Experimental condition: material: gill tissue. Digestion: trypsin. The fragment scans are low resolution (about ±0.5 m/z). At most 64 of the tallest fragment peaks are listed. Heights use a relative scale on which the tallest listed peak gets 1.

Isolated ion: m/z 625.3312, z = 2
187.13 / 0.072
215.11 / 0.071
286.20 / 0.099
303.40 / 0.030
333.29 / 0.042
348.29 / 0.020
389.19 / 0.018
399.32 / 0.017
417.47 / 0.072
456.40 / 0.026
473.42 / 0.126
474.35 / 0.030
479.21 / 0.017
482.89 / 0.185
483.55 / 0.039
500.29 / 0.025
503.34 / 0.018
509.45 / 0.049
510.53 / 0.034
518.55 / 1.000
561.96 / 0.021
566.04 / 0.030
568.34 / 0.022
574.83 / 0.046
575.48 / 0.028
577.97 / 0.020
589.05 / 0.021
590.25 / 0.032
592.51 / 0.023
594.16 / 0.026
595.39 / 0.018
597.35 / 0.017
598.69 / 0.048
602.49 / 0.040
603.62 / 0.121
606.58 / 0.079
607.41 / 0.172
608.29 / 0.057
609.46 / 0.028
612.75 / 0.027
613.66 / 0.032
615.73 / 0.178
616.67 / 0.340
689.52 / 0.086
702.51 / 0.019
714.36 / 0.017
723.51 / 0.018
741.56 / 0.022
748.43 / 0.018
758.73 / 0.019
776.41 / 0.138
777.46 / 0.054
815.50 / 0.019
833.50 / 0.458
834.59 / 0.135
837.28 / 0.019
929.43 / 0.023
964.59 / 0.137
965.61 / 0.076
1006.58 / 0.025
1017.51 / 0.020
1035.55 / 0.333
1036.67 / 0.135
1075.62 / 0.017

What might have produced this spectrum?
TIAMGSSEGLKR, probability 0.99

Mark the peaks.
187.13 = a2+; 215.11 = b2+; 286.20 = b3+; 303.40 = y2+; 473.42 = y4+; 482.89 = y9++; 518.55 = y10++; 602.49 = y5+; 616.67 = precursor-H2O++; 689.52 = y6+; 776.41 = y7+; 833.50 = y8+; 929.43 = b10-H2O+; 964.59 = y9+; 965.61 = y9+ iso1; 1035.55 = y10+; 1036.67 = y10+ iso1; 1075.62 = b11+

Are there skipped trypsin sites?
1 skipped, after K11.

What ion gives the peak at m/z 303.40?
That's y2+ at m/z 303.40, in other words the last 2 residues (KR), charge 1+.